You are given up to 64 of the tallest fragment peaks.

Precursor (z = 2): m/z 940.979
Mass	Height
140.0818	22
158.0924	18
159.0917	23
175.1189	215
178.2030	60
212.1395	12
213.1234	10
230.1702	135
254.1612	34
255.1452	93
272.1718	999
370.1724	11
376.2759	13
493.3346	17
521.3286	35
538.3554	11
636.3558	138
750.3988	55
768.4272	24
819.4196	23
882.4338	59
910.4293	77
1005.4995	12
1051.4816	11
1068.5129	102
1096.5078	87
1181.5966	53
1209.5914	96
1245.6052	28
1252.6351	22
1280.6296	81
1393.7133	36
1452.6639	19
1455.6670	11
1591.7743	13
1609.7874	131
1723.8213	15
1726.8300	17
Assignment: [+229.1629]-KYDNC[+57.0215]WLALTDPR (75%) / K[+229.1629]YDNC[+57.0215]WLALTDPR (20%)
Protein match: Phosphoenolpyruvate carboxykinase, cytosolic [GTP] (Pck1, Q9Z2V4)
Residues: 71-83
Neutral mass: 1879.943 Da
Ions assigned (first sequence): 175.1189: y1, 272.1718: y2, 1245.6052: y10, 521.3286: b2, 636.3558: b3, 750.3988: b4, 910.4293: b5, 1096.5078: b6, 1209.5914: b7, 1280.6296: b8, 1393.7133: b9, 1609.7874: b11, 158.0924: y1-17, 254.1612: y2-18, 255.1452: y2-17, 370.1724: y3-17, 768.4272: y7-17, 1591.7743: b11-18, 493.3346: a2, 882.4338: a5, 1068.5129: a6, 1181.5966: a7, 1252.6351: a8, 159.0917: immonium W, 230.1702: intact tag

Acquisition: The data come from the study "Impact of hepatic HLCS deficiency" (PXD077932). The sample was obtained from Mus musculus. Digestion was done with trypsin. Fragment spectra were generated by HCD and measured on Orbitrap Fusion Lumos.